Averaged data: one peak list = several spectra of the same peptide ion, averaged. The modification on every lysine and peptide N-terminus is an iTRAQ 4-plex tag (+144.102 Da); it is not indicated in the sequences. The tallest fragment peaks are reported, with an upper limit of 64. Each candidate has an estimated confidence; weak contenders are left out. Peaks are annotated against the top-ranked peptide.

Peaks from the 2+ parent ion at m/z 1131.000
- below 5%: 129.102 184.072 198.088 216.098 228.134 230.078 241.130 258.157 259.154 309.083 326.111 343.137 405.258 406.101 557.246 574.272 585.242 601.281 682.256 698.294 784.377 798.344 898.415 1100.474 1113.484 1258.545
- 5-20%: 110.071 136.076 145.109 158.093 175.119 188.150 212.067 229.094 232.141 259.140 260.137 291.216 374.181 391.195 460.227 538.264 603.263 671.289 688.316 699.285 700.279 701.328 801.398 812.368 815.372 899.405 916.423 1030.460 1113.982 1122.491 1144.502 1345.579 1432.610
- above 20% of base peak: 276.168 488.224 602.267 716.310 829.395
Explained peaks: immonium Y (136.076), cleaved tag (145.109), y1-NH3 (158.093), y1 (175.119), NT-H2O internal (198.088), NT internal (216.098), NI internal (228.134), NN internal (229.094), a1 (232.141), y2-H2O (258.157), y2-NH3 (259.140), b1 (260.137), y2 (276.168), NNN internal (343.137), b2 (374.181), y3 (391.195), a3 (460.227), b3 (488.224), y4 (538.264), a4 (574.272), b4-NH3 (585.242), b4 (602.267), b4 M+1 (603.263), a5 (688.316), b5-H2O (698.294), b5-NH3 (699.285), b5-NH3 M+1 (700.279), y5 (701.328), b5 (716.310), y6-NH3 (798.344), a6 (801.398), b6-NH3 (812.368), y6 (815.372), b6 (829.395), b7-H2O (898.415), b7-NH3 (899.405), b7 (916.423), y8 (1030.460), b9-NH3 (1100.474), p-NH3++ (1122.491), y9 (1144.502), y10 (1258.545), b11 (1345.579), y12 (1432.610)
Possible sequences: {"DNNNNISSNNNTNYFDTR": "secure, 99%"}
Explained intensity: 83%
Stretches of unproven order: none

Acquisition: The sample was obtained from Plasmodium falciparum. Peptides were fragmented with HCD.